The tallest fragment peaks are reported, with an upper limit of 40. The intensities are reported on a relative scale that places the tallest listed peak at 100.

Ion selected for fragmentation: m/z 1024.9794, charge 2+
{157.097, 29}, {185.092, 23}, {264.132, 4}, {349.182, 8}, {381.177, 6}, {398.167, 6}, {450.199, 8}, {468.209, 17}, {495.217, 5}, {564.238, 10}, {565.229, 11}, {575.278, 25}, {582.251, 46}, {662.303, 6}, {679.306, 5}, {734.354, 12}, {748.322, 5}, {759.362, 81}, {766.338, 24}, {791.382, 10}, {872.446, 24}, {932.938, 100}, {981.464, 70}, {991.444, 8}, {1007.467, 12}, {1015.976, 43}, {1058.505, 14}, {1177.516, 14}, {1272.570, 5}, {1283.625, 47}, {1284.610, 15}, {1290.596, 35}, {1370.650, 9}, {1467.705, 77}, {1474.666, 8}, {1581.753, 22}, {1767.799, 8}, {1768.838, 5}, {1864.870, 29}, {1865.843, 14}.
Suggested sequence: SPPGENPSPQGELPSPESSR
Probability: 0.99
Competing matches: none
Modifications: none
Chemical formula: C85H133N25O34
Calculated monoisotopic mass: 2047.9447 Da
Error: -0.2 ppm
Bond coverage: 13 of 19
Measured neutral mass: 2047.944 Da
Residues the ladder does not order: G4-E5, P9-Q10, G11-E12, P16-E17, S18-R20
Explained peaks: y18++ 932.94; y7+ 759.36; y14+ 1467.71; y19++ 981.46; y12+ 1283.63; b6+ 582.25; precursor-H2O++ 1015.98; b13+ 1290.60; y18+ 1864.87; a2+ 157.10; y5+ 575.28; y8+ 872.45; b8+ 766.34; b2+ 185.09; y15+ 1581.75; b5+ 468.21; b12+ 1177.52; y10+ 1058.51; y14++ 734.35; b6-NH3+ 565.23; y15++ 791.38; b6-H2O+ 564.24; y13+ 1370.65; b5-H2O+ 450.20; y3+ 349.18; b10+ 991.44; b15+ 1474.67; y17+ 1767.80; internal PGEN 398.17; y6+ 662.30; internal PPGE 381.18; b7+ 679.31; b8-H2O+ 748.32; b13-H2O+ 1272.57; internal PPGEN 495.22; b3-H2O+ 264.13

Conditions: The sample: run type: standard. Fragmentation method: HCD. Material: synthetic peptides.